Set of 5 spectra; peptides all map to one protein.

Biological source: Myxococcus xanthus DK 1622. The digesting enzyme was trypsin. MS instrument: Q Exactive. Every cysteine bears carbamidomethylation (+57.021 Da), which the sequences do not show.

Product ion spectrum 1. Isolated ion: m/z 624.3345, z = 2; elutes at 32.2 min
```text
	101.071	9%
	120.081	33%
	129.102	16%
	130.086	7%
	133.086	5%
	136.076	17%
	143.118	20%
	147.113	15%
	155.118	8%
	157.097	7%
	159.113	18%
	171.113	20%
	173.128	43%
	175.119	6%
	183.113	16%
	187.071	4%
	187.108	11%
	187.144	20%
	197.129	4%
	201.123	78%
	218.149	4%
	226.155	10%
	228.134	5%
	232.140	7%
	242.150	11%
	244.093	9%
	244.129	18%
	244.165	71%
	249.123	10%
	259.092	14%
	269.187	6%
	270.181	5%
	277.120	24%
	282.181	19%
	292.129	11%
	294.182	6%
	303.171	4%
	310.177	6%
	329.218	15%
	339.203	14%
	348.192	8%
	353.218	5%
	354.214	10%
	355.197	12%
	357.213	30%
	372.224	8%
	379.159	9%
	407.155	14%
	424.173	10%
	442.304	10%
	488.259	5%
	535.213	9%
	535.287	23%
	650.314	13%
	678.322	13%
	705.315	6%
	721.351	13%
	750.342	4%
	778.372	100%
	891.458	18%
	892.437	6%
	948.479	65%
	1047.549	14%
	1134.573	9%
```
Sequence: LSVGIGADYQPK (secure, 99%)
Matched peaks:
ion	m/z
imm. Q	101.07
y1-H2O	129.10
y1-NH3	130.09
imm. Y	136.08
int. GI-CO	143.12
y1	147.11
int. VG	157.10
int. SV-CO	159.11
int. GI	171.11
a2	173.13
b2-H2O	183.11
int. AD	187.07
int. SV	187.11
b2	201.12
y2-H2O	226.16
int. GIG	228.13
int. IGA	242.15
int. GAD	244.09
int. SVG	244.13
y2	244.17
int. VGI	270.18
b3-H2O	282.18
int. YQ	292.13
a4	329.22
b4-H2O	339.20
y3-H2O	354.21
y3-NH3	355.20
b4	357.21
y3	372.22
int. DYQ	407.16
y4	535.29
y5	650.31
y6	721.35
y7	778.37
y8	891.46
y9	948.48
y10	1047.55
y11	1134.57

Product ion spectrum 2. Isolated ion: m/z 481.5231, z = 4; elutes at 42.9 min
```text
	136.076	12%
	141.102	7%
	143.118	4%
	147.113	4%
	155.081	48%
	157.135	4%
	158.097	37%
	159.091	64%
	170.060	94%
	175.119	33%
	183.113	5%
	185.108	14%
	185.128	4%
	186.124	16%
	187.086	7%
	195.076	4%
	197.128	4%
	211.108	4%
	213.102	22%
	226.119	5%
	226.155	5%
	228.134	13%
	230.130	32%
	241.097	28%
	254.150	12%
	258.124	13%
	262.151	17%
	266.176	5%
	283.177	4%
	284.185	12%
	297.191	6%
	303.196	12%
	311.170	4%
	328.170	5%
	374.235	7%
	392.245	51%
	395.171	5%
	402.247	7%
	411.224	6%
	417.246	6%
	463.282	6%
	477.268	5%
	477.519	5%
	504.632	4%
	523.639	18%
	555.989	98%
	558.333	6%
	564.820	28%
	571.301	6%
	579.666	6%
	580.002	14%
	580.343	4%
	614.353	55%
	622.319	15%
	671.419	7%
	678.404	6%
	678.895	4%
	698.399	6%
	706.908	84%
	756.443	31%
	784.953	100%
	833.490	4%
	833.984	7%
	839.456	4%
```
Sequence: WAPGVGKVWRDIGVQVR (secure, 99%)
Matched peaks:
ion	m/z
int. PG	155.08
imm. W	159.09
y1	175.12
int. GK	186.12
int. APG	226.12
int. VQ	228.13
a2	230.13
int. PGV	254.15
b2	258.12
int. PGVG	311.17
y3	402.25
y15 4+	417.25
precursor-NH3 4+	477.27
precursor-NH3 4+ M+1	477.52
y13 3+	504.63
y14 3+	523.64
y15 3+	555.99
y5	558.33
y9 2+	564.82
int. WRDI	571.30
y16 3+	579.67
y10 2+	614.35
y6	671.42
y11 2+	678.40
y12-NH3 2+	698.40
y12 2+	706.91
y13 2+	756.44
y14 2+	784.95
y15 2+	833.49
y15 2+ M+1	833.98

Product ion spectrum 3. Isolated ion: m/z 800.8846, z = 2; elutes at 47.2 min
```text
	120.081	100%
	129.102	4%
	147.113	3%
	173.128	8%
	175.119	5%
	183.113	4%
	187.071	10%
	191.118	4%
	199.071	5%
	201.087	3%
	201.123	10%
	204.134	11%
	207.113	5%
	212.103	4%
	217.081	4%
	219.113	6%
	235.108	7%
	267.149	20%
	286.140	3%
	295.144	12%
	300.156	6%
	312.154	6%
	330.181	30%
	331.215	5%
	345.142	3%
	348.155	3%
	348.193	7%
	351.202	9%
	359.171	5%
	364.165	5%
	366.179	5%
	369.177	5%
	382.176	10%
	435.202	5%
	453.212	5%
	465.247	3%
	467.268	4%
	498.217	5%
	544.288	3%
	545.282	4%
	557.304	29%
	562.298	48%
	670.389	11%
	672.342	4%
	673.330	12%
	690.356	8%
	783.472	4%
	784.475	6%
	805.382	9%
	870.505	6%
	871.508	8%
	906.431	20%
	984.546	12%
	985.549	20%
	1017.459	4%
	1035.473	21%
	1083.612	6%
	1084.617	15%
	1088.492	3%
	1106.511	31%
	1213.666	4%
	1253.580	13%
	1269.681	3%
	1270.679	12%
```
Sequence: LSFFAETDQPNFGK (secure, 99%)
Matched peaks:
ion	m/z
imm. F	120.08
y1-H2O	129.10
y1	147.11
a2	173.13
b2-H2O	183.11
int. FA-CO	191.12
int. AE	201.09
b2	201.12
y2	204.13
int. SF-CO	207.11
int. PN	212.10
int. FA	219.11
int. SF	235.11
int. FF-CO	267.15
int. FF	295.14
b3-H2O	330.18
int. TDQ	345.14
int. FAE	348.16
b3	348.19
y3	351.20
int. PNF	359.17
int. SFF-H2O	364.17
int. FFA	366.18
int. SFF	382.18
int. SFFA	453.21
y4	465.25
y5	562.30
y6-NH3	673.33
y6	690.36
y7	805.38
y8	906.43
y9-H2O	1017.46
y9	1035.47
y10-H2O	1088.49
y10	1106.51
y11	1253.58
Further peaks fit a co-eluting peptide: ESLGEVNSLLPEGVR, charge 2, m/z 799.92; its peaks: y1 175.12, b2 217.08, y5 557.30, y6 670.39, y7 783.47, y8 870.51, y9 984.55, y10 1083.61, y12 1269.68

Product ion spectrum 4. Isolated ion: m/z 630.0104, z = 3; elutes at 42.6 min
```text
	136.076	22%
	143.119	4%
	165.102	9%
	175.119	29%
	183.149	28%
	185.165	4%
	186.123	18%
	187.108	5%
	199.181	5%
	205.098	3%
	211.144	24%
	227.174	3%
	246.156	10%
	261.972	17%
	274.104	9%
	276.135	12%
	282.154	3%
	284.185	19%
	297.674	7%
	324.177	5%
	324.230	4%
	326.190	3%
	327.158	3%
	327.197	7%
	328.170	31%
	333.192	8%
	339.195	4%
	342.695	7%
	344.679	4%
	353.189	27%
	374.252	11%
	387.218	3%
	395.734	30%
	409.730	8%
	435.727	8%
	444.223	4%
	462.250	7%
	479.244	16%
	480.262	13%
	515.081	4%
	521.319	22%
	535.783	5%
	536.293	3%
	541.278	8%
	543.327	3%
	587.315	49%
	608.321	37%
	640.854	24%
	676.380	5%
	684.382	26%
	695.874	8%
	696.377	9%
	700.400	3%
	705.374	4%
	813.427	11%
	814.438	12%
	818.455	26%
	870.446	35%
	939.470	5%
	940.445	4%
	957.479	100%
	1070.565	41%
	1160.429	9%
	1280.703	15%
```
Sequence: FGKFQPLISGEYFKAR (secure, 99%)
Matched peaks:
ion	m/z
imm. Y	136.08
y1	175.12
int. PL-CO	183.15
int. GK	186.12
int. LI-CO	199.18
b2	205.10
int. PL	211.14
int. LI	227.17
y2	246.16
int. SGE	274.10
int. FQ	276.14
int. PLI	324.23
b3	333.19
y5 2+	342.70
b6-NH3 2+	344.68
b6 2+	353.19
y3	374.25
b7 2+	409.73
y7 2+	435.73
b4-H2O	462.25
y8 2+	479.24
b4	480.26
y4	521.32
y9 2+	535.78
b5	608.32
y11 2+	640.85
y5	684.38
y12-H2O 2+	695.87
y12-NH3 2+	696.38
b6	705.37
y6	813.43
b7	818.46
y7	870.45
y8-H2O	939.47
y8-NH3	940.45
y8	957.48
y9	1070.57
y11	1280.70

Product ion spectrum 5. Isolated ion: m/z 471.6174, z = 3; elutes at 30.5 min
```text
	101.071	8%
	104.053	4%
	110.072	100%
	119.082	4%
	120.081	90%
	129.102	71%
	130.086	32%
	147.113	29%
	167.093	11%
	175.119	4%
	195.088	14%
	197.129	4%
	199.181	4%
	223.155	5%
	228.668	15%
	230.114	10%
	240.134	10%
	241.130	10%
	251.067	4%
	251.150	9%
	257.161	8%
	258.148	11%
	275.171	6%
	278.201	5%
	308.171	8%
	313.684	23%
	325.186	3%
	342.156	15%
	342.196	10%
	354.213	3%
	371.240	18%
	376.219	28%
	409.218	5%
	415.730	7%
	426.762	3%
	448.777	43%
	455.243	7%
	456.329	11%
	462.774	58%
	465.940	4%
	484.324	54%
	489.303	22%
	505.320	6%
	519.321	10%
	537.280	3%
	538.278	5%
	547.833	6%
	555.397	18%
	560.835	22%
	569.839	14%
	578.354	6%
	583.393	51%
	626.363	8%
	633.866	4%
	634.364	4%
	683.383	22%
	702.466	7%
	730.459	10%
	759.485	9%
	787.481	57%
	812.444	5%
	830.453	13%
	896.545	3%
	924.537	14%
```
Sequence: TRLLVFGHITQK (secure, 99%)
Matched peaks:
ion	m/z
imm. Q	101.07
imm. H	110.07
imm. F	120.08
y1-H2O	129.10
y1-NH3	130.09
y1	147.11
int. GH-CO	167.09
int. GH	195.09
int. HI-CO	223.16
int. TQ	230.11
b2-NH3	241.13
int. HI	251.15
y2-H2O	257.16
y2-NH3	258.15
y2	275.17
int. GHI	308.17
y5 2+	313.68
int. FGH	342.16
y6 2+	342.20
b3-NH3	354.21
b3	371.24
y3	376.22
int. GHIT	409.22
y7 2+	415.73
int. FGHI	455.24
a4	456.33
b8 2+	462.77
precursor-NH3 3+	465.94
b4	484.32
y4	489.30
b9 2+	519.32
a5	555.40
b10-H2O 2+	560.84
b10 2+	569.84
y10 2+	578.35
b5	583.39
y5	626.36
b11 2+	633.87
b11 2+ M+1	634.36
y6	683.38
a6	702.47
b6	730.46
a7	759.49
b7	787.48
y7-H2O	812.44
y7	830.45
a8	896.55
b8	924.54

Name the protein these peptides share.
Porin (MXAN_5855, Q1D031).

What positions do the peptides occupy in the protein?
TRLLVFGHITQK (85-96), LSFFAETDQPNFGK (97-110), WAPGVGKVWRDIGVQVR (167-183), LSVGIGADYQPK (246-257), FGKFQPLISGEYFKAR (317-332).

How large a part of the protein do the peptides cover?
18% of the protein: 71 of 385 residues.